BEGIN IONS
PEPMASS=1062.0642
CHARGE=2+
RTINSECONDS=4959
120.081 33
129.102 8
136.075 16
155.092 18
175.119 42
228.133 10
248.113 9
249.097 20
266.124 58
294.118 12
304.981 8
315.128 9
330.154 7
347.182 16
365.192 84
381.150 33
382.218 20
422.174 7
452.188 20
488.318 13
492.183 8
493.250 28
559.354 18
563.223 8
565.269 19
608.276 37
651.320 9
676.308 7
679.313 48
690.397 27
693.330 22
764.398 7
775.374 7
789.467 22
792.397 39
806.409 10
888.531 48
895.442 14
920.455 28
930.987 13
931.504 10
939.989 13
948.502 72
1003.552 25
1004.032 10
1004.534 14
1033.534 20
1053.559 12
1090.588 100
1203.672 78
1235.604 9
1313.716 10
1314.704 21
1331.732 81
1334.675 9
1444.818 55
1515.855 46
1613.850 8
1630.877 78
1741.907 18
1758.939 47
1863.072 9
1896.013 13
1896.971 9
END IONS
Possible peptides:
  VQHQDALQISDVVMASLLR, 99%
Modified residues: none
Elemental formula: C91H155N27O29S
Theoretical neutral mass: 2122.1205 Da
Precursor error: -3.1 ppm
Explained intensity: 81%
Bond coverage: 15 of 18
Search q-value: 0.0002
Protein: Importin subunit beta-1 (Kpnb1, P70168)
Position in protein: 595-613
Taxon: Mus musculus
Measured neutral mass: 2122.114 Da
Order not shown by the fragments: V1-Q2, S16-L18
Fragment assignments:
175.119 y1
228.133 b2
266.124 int(QH)
315.128 int(QDA)
347.182 b3-18
365.192 b3
381.150 int(HQD)
452.188 int(HQDA)
488.318 y4
493.250 b4
559.354 y5
608.276 b5
651.320 a6
679.313 b6
690.397 y6
764.398 a7
775.374 b7-17
789.467 y7
792.397 b7
888.531 y8
920.455 b8
939.989 y17-17^2
948.502 y17^2
1003.552 y9
1033.534 b9
1053.559 prec-17^2
1090.588 y10
1203.672 y11
1235.604 b11
1313.716 y12-18
1314.704 y12-17
1331.732 y12
1334.675 b12
1444.818 y13
1515.855 y14
1613.850 y15-17
1630.877 y15
1741.907 y16-17
1758.939 y16
1896.013 y17

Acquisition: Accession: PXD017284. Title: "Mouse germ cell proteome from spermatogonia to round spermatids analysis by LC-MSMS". Sample: Mus musculus. Experimental condition: material: male germ cells; fraction: fraction 4. enzyme=trypsin. Setup: Q Exactive HF, HCD.